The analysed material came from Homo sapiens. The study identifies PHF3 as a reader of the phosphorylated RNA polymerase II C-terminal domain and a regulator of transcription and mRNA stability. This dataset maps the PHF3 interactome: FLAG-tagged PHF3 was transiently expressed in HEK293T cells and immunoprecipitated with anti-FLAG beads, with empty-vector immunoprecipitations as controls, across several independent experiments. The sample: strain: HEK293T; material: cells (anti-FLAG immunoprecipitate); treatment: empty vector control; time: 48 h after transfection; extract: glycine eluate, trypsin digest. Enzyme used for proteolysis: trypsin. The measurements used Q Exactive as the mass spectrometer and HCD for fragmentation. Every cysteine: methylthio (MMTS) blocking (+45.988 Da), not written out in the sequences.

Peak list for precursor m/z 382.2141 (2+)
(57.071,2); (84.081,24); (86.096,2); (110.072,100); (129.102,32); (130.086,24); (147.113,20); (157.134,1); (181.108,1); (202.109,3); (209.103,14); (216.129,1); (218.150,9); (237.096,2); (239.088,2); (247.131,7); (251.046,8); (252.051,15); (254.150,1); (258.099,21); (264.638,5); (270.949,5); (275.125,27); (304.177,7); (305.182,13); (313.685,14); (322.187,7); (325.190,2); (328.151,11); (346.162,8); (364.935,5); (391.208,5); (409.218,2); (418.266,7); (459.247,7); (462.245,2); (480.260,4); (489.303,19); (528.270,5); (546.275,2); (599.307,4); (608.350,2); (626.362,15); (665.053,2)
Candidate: HHAISAK
Match confidence: 0.99
Precursor mass error: -0.0 ppm; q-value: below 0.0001; Residues whose order the peaks leave open: none
Ion assignments: K-NH3 immonium at 84.08; L/I immonium at 86.10; H immonium at 110.07; y1-H2O at 129.10; y1-NH3 at 130.09; y1 at 147.11; internal HA-CO at 181.11; internal HA at 209.10; y2 at 218.15; a2 at 247.13; b5-H2O++ at 264.64; b2 at 275.13; y3 at 305.18; y6++ at 313.69; internal HAI at 322.19; b3-H2O at 328.15; b3 at 346.16; internal HAIS at 409.22; y4 at 418.27; b4 at 459.25; y5 at 489.30; b5-H2O at 528.27; b5 at 546.28; b6-H2O at 599.31; y6-H2O at 608.35; y6 at 626.36